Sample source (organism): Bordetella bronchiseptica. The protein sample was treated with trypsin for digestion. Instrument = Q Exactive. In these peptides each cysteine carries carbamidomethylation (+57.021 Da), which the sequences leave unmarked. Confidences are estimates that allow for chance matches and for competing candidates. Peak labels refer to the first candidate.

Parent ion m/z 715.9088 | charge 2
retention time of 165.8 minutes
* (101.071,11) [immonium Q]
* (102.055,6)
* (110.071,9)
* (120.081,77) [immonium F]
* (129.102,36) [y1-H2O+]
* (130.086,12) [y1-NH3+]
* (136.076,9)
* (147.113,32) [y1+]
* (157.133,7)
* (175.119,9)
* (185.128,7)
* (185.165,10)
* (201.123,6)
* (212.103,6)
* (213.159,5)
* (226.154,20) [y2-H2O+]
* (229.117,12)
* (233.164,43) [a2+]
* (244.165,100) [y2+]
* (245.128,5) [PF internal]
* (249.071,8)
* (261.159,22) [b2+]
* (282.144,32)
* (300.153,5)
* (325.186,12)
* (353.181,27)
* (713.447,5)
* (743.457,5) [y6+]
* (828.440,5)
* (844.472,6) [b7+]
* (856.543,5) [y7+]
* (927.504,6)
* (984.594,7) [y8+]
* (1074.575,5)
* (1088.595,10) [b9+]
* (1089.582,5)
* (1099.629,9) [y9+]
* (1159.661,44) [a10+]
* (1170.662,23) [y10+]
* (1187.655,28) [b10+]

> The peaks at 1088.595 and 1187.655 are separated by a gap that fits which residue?
The step is 99.060; valine (V) has residue mass 99.068 and matches it.

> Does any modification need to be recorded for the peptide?
The answer is no.

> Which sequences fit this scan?
1. LFADQIRPFVPK (prob. 0.99)

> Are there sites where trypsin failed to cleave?
Count: 0.

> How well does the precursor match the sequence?
With a calculated m/z of 715.9114, the error comes to -3.6 ppm.